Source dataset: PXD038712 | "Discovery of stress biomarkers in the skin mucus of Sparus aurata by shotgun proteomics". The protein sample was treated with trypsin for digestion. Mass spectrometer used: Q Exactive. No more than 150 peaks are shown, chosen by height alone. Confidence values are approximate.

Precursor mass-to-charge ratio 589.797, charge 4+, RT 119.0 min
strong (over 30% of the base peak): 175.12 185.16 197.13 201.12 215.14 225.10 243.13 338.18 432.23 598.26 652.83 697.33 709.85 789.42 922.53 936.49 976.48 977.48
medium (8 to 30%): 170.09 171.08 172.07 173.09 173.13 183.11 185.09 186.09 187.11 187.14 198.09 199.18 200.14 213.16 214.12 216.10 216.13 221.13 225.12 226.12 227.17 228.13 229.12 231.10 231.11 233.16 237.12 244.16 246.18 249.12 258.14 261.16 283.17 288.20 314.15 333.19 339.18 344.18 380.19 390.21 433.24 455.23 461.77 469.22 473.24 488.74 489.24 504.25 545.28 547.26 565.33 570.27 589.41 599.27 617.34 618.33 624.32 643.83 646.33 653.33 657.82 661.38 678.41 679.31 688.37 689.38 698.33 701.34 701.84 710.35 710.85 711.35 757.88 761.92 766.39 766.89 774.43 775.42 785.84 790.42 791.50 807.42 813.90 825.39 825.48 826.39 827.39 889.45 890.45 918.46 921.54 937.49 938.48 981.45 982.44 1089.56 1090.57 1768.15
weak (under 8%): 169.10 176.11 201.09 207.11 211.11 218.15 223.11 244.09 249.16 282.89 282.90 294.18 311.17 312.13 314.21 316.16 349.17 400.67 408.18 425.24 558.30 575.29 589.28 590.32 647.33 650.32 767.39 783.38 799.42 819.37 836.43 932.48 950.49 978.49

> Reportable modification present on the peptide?
Modifications to report: none.

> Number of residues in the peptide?
Residue count: 21.

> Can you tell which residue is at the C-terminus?
Arginine, written R.

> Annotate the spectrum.
y1 175.12
y3 432.23
y4 547.26
y5 646.33
y6 774.43
y7 889.45
y8 976.48
y8++ 488.74
y9 1089.56
y9++ 545.28
y11++ 624.32
y12++ 652.83
y13++ 709.85
y14++ 766.39
b2 225.10
b3 338.18
b4 469.22
b5 598.26
b6 697.33
b6++ 349.17
b7 825.39
y12-H2O++ 643.83
y13-NH3++ 701.34
y14-NH3++ 757.88
b6-H2O 679.31
a5 570.27
int(GGT-H2O) 198.09
int(GGT) 216.10
int(LMEV) 473.24
b3 iso1 339.18
y3 iso1 433.24
y8++ iso1 489.24
b5 iso1 599.27
y5 iso1 647.33
y12++ iso1 653.33
b6 iso1 698.33
y13-NH3++ iso1 701.84
y13++ iso1 710.35
y13++ iso2 710.85
y13++ iso3 711.35
y14++ iso1 766.89
y14++ iso2 767.39
y6 iso1 775.42
b7 iso1 826.39
y7 iso1 890.45
y8 iso1 977.48
y8 iso2 978.49
y9 iso1 1090.57

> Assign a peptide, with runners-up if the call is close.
{"SHLMEVQLNGGTISDKVDWAR": "confident, 99%"}

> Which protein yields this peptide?
Large ribosomal subunit protein uL3 (RPL3, A0A671X145), residues 190 to 210.

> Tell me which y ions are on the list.
y1, y3, y4, y5, y6, y7, y8, y9, y11, y12, y13 and y14.

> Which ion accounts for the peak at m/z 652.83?
m/z 652.83 is due to y12++, that is, the last 12 residues (GGTISDKVDWAR), charge 2+.